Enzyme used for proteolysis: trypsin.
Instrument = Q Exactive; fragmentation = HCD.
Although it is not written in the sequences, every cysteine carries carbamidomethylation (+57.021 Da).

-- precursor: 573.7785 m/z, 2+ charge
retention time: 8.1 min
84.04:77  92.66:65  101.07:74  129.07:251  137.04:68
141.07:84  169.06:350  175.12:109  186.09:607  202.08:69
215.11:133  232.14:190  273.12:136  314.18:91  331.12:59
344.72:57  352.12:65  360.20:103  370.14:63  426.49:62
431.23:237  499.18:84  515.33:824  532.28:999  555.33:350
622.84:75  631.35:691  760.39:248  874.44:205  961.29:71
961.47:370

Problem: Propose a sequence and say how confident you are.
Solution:
  GQSNEVTAQGR, 0.99

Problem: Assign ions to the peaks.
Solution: [(175.12, "y1+"), (232.14, "y2+"), (360.20, "y3+"), (431.23, "y4+"), (532.28, "y5+"), (631.35, "y6+"), (760.39, "y7+"), (874.44, "y8+"), (961.47, "y9+"), (186.09, "b2+"), (273.12, "b3+"), (215.11, "y2-NH3+"), (169.06, "b2-NH3+"), (370.14, "b4-NH3+"), (499.18, "b5-NH3+"), (202.08, "int. SN"), (331.12, "int. SNE"), (84.04, "imm(E-H2O)"), (101.07, "imm(Q)")]

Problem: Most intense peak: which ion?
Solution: m/z 532.28: y5+, the last 5 residues (TAQGR), charge 1+.

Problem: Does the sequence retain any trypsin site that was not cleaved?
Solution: No, none.

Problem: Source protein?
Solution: Probable pectinesterase/pectinesterase inhibitor 20 (PME20, O22256, Arabidopsis thaliana), residues 420 to 430; the same sequence is also encoded elsewhere (other genes: 1).